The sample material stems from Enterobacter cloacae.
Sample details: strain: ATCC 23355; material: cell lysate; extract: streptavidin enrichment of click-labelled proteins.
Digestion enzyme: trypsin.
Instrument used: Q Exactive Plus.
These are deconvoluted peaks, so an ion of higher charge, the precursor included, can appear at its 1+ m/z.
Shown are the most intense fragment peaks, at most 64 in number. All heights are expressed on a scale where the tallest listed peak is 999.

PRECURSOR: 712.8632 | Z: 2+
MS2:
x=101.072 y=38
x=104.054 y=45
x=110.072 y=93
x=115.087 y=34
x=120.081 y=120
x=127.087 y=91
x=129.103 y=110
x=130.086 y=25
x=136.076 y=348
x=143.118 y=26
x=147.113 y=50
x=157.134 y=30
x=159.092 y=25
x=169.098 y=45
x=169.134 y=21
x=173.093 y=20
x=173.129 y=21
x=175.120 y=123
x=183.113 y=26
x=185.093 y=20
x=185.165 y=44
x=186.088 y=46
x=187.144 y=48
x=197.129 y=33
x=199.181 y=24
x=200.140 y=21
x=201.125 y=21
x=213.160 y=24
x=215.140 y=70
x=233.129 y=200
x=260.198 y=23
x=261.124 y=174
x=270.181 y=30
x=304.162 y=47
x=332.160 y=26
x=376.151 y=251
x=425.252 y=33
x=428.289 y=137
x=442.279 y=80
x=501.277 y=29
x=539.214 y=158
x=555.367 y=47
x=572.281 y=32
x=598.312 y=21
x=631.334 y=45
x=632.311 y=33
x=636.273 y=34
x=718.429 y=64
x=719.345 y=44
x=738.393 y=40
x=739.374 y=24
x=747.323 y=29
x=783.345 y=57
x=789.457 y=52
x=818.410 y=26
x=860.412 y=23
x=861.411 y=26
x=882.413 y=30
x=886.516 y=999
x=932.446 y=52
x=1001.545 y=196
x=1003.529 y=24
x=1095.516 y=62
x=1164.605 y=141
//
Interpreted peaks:
136.076	immonium Y
169.098	PA internal
169.134	PV-CO internal
175.120	y(1)
197.129	PV internal
233.129	a(2)
261.124	b(2)
332.160	PAY internal
376.151	PYD internal
425.252	y(4)-NH3
442.279	y(4)
501.277	y(9)^2
539.214	b(4)
555.367	y(5)
631.334	y(11)^2
636.273	b(5)
718.429	y(6)
789.457	y(7)
886.516	y(8)
1001.545	y(9)
1164.605	y(10)
Candidate: YPYDPAYLPVAR (0.99)
Modified residues: none | Calculated monoisotopic mass: 1423.7136 Da | Intensity explained: 63% | Neutral mass: 1423.712 Da | Residues the ladder does not order: P9-A11